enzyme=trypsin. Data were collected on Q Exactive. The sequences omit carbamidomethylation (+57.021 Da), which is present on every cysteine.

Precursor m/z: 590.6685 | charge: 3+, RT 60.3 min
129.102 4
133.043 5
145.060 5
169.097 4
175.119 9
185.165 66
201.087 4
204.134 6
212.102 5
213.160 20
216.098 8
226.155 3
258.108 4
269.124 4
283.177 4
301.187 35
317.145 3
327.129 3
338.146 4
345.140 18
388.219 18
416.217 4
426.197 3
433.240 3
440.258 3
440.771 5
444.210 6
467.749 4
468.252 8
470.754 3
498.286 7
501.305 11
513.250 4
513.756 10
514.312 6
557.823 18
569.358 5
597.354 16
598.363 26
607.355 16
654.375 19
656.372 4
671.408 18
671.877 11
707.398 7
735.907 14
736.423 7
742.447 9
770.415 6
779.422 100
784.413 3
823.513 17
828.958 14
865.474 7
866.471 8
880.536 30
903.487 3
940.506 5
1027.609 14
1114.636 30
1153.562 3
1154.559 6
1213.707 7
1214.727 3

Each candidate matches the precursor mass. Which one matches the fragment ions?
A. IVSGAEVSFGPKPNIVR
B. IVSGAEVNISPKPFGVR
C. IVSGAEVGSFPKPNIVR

It's A: IVSGAEVSFGPKPNIVR.

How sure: 0.99
What each peak is: 145.060 = internal SG; 175.119 = y1; 185.165 = a2; 201.087 = internal AE; 212.102 = internal PN; 213.160 = b2; 216.098 = internal SGA; 226.155 = internal PK; 258.108 = internal GAE; 283.177 = internal GPK; 345.140 = internal SGAE; 440.771 = y8²⁺; 514.312 = y9²⁺; 557.823 = y10²⁺; 598.363 = y5; 607.355 = y11²⁺; 671.877 = y12²⁺; 707.398 = y13²⁺; 735.907 = y14²⁺; 770.415 = y15-H2O²⁺; 779.422 = y15²⁺; 823.513 = y7; 828.958 = y16²⁺; 880.536 = y8; 1027.609 = y9; 1114.636 = y10; 1213.707 = y11
Probable second peptide in the scan: RPMLVGPNCAGIISPGK, charge 3, m/z 589.65; its peaks: 204.134 = y2; 301.187 = y3; 388.219 = y4; 498.286 = b4; 501.305 = y5; 597.354 = b5; 654.375 = b6; 671.408 = y7; 742.447 = y8; 865.474 = b8; 1153.562 = b11